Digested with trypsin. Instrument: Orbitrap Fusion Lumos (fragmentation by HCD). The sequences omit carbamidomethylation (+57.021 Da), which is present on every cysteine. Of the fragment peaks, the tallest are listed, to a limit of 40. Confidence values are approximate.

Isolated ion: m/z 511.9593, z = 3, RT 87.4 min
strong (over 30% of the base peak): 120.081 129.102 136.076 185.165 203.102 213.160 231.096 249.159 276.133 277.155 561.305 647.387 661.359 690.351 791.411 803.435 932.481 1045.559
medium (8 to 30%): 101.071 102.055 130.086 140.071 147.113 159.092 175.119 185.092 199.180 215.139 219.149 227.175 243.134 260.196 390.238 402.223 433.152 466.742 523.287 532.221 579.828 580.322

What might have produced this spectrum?
VLYLLELESGNKR
Estimated confidence: 0.99

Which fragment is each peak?
immonium E at 102.06; immonium Y at 136.08; y1 at 175.12; a2 at 185.17; int(LL-CO) at 199.18; b2 at 213.16; int(LE-CO) at 215.14; int(LL) at 227.18; int(LE) at 243.13; int(LY-CO) at 249.16; int(LY) at 277.16; int(LYL) at 390.24; y7²⁺ at 402.22; y8²⁺ at 466.74; y9²⁺ at 523.29; y5 at 561.31; y10²⁺ at 579.83; y11²⁺ at 661.36; y6 at 690.35; y7 at 803.44; y8 at 932.48; y9 at 1045.56